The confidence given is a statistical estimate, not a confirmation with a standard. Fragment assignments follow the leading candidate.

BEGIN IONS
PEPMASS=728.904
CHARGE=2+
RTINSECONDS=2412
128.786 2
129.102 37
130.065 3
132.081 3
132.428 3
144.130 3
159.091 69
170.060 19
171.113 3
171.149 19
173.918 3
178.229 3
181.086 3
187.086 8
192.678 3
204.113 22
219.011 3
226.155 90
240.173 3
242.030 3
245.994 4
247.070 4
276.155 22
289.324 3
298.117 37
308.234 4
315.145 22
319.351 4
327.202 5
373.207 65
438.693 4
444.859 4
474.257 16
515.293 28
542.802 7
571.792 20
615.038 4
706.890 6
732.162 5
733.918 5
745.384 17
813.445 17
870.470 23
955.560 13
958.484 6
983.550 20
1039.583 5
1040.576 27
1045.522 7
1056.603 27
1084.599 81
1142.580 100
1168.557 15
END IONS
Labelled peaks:
- 276.155: y(2)
- 373.207: y(3)
- 474.257: y(4)
- 813.445: b(7)
- 870.470: b(8)
- 983.550: b(9)
- 1084.599: b(10)
- 542.802: b(10)^2
- 955.560: a(9)
- 1056.603: a(10)
- 327.202: internal TPK
Sequence: RVEVTVEGITPKE
Estimated confidence: strong
Alternatives: none in contention
PTMs: none
Calculated mass: 1455.7933 Da
Taxon: Candidatus Thiodictyon
Order not shown by the fragments: R1-E7, K12-E13

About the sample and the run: Material from Candidatus Thiodictyon syntrophicum str. Cad16 was analysed. Purple sulfur bacterium str. Cad16T cultures were incubated in dialysis bags in the Lake Cadagno chemocline for three months. Samples were taken during day (light) and night (dark) to compare the proteome by label-free quantitative proteomics. The sample: strain: Cad16T; genome: GCA_002813775.1; material: cells from in situ dialysis bag culture; medium: autotrophic Pfennig's medium II; setting: Lake Cadagno chemocline, in situ. Enzymatic digestion was performed using trypsin. The fragmentation method was HCD, and the measurements were made on Q Exactive.